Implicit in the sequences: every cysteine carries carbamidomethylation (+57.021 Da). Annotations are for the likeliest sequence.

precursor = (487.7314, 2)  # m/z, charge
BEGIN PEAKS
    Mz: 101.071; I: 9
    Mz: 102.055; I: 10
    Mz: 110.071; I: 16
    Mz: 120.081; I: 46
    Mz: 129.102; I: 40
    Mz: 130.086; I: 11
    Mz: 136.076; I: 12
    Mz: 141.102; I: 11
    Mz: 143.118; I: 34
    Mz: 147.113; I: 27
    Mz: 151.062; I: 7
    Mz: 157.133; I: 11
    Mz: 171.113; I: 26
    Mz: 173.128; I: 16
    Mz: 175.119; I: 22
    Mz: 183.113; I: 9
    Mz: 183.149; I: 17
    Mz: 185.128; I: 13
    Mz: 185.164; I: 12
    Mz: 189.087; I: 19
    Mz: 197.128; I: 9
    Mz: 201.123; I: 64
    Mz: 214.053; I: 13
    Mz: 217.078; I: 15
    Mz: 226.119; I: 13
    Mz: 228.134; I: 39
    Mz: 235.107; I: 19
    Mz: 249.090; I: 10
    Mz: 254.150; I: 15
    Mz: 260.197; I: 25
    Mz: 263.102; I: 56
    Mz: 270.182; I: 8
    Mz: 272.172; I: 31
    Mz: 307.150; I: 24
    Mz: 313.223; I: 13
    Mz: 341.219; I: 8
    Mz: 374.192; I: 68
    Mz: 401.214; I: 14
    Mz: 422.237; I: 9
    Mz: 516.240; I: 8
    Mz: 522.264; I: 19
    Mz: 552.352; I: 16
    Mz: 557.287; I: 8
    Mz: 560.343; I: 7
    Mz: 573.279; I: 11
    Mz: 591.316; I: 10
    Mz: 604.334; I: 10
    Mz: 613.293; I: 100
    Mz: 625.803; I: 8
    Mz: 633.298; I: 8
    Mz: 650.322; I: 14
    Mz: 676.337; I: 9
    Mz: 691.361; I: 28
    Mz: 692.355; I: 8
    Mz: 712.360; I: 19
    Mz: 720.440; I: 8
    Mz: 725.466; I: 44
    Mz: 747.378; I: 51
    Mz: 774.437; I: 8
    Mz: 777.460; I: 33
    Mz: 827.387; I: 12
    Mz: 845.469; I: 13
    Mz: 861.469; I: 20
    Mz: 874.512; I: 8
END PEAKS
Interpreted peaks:
- 175.119: y(1) +R
- 272.172: y(2) +P
- 401.214: y(3) +E
- 516.240: y(4) +D
- 613.293: y(5) +P
- 307.150: y(5) 2+
- 712.360: y(6) +V
- 827.387: y(7) +D
- 263.102: b(2) +FD
- 235.107: a(2)
- 102.055: immonium E
- 120.081: immonium F
Top candidate: FDVPDEPR, probability 99%
Molecular formula: C43H63N11O15
Theoretical neutral mass: 973.4505 Da
Precursor mass error: -2.3 ppm
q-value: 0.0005
Observed mass: 973.448 Da
Residues the ladder does not order: none

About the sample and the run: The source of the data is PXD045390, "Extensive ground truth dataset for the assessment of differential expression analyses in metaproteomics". The peptides come from proteins digested with trypsin. Mass spectrometer: Orbitrap Exploris 480. Fragmentation method: HCD.